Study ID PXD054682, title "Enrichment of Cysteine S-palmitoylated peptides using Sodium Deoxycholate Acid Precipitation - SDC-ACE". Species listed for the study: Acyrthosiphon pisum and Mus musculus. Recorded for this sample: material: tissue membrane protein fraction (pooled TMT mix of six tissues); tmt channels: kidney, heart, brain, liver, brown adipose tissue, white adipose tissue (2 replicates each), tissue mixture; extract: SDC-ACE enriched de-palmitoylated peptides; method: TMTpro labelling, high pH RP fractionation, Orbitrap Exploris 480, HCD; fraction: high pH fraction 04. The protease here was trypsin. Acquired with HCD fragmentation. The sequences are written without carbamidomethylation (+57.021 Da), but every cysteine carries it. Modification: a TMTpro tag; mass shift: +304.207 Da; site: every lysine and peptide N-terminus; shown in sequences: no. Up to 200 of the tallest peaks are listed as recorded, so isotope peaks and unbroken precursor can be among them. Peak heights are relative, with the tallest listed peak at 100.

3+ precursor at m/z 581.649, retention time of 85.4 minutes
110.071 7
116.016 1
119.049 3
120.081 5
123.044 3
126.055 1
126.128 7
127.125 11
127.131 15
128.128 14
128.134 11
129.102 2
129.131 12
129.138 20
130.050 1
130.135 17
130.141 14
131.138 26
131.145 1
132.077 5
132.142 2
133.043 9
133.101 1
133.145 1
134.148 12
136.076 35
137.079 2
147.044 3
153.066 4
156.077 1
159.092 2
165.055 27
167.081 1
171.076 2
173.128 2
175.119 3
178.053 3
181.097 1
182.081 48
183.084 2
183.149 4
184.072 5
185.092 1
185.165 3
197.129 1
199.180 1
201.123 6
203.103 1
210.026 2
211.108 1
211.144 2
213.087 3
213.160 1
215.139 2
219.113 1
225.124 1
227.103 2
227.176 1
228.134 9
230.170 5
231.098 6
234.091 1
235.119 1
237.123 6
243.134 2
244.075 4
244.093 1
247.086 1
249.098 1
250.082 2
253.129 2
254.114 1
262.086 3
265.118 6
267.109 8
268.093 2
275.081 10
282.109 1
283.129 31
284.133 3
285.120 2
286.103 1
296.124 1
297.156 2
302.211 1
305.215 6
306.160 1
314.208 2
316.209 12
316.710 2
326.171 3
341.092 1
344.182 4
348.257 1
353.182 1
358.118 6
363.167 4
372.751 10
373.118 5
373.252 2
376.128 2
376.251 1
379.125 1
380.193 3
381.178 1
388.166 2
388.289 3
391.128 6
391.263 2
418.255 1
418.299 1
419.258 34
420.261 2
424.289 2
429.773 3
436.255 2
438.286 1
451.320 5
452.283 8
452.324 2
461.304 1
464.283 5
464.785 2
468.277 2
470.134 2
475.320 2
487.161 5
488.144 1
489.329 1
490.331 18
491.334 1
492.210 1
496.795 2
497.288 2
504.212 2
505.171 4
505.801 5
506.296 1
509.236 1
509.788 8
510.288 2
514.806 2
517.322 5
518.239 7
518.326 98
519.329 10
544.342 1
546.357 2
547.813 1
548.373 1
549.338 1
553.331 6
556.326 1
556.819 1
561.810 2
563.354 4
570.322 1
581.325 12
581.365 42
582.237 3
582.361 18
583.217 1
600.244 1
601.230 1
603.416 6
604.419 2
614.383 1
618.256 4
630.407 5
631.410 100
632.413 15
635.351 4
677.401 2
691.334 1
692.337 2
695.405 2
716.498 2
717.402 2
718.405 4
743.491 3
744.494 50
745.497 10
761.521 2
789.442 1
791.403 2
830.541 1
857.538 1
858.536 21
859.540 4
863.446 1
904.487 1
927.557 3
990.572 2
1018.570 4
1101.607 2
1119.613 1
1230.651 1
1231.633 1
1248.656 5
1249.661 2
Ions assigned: 182.081 [y(1) +Y], 283.129 [y(2) +T], 419.258 [b(1) +N], 518.326 [b(2) +V], 631.410 [b(3) +I], 744.494 [b(4) +I], 858.536 [b(5) +N], 1018.570 [b(6) +C], 1119.613 [b(7) +T], 1248.656 [b(8) +E], 265.118 [y(2)-18], 614.383 [b(3)-17], 1101.607 [b(7)-18], 1230.651 [b(8)-18], 1231.633 [b(8)-17], 391.263 [a(1)], 490.331 [a(2)], 603.416 [a(3)], 716.498 [a(4)], 830.541 [a(5)], 990.572 [a(6)], 173.128 [int(VT-28)], 185.165 [int(VI-28)], 199.180 [int(II-28)], 201.123 [int(VT)], 203.103 [int(TE-28)], 213.087 [int(TE-18)], 213.160 [int(VI)], 215.139 [int(EL-28)], 225.124 [int(EL-18)], 227.176 [int(II)], 228.134 [int(IN)], 231.098 [int(TE)], 234.091 [int(CT-28)], 243.134 [int(EL)], 244.075 [int(CT-18)], 247.086 [int(NC-28)], 262.086 [int(CT)], 275.081 [int(NC)], 314.208 [int(LVT)], 326.171 [int(TEL-18)], 344.182 [int(TEL)], 358.118 [int(NCT-18)], 373.118 [int(CTE-18)], 376.128 [int(NCT)], 388.166 [int(INC)], 391.128 [int(CTE)], 504.212 [int(CTEL)], 505.171 [int(NCTE)], 133.043 [C(cam) immonium], 136.076 [Y immonium], 305.215 [tag ion], 126.128 [reporter ion], 127.125 [reporter ion], 127.131 [reporter ion], 128.128 [reporter ion], 128.134 [reporter ion], 129.131 [reporter ion], 129.138 [reporter ion], 130.135 [reporter ion], 130.141 [reporter ion], 131.138 [reporter ion], 131.145 [reporter ion], 132.142 [reporter ion], 133.145 [reporter ion], 134.148 [reporter ion], 137.079 [Y immonium 13C], 183.084 [y(1) 13C], 284.133 [y(2) 13C], 420.261 [b(1) 13C], 491.334 [a(2) 13C], 519.329 [b(2) 13C], 604.419 [a(3) 13C], 632.413 [b(3) 13C], 745.497 [b(4) 13C], 859.540 [b(5) 13C], 1249.661 [b(8) 13C]
ID: NVIINCTELVTY
Match confidence: confident, 99%
Molecular formula: C71[13C]7H128N16[15N]2O24S; Bond coverage: 10 of 11; Species: Mus musculus; Residues whose order the peaks leave open: L9-V10